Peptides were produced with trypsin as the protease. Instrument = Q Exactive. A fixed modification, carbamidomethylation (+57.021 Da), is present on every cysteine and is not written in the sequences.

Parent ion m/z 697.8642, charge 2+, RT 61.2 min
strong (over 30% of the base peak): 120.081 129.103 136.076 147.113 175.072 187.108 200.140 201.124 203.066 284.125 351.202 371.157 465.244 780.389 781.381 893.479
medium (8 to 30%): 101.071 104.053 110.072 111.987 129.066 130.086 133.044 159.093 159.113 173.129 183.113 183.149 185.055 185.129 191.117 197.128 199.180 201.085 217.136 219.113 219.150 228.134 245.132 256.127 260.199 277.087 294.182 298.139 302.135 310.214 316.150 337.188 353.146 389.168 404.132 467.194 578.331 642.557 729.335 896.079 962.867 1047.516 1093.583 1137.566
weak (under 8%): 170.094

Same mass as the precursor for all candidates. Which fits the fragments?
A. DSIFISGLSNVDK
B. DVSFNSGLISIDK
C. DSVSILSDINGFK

(C)

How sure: 99%
Matched peaks: 147.113 [y1]; 294.182 [y2]; 351.202 [y3]; 465.244 [y4]; 578.331 [y5]; 780.389 [y7]; 893.479 [y8]; 1093.583 [y10]; 203.066 [b2]; 302.135 [b3]; 389.168 [b4]; 129.103 [y1-H2O]; 130.086 [y1-NH3]; 185.055 [b2-H2O]; 284.125 [b3-H2O]; 371.157 [b4-H2O]; 175.072 [a2]; 159.113 [int(SV-CO)]; 173.129 [int(SI-CO)]; 183.113 [int(SI-H2O)]; 187.108 [int(SV)]; 200.140 [int(IN-CO)]; 201.124 [int(SI)]; 228.134 [int(IN)]; 298.139 [int(LSD-H2O)]; 316.150 [int(LSD)]; 120.081 [imm F]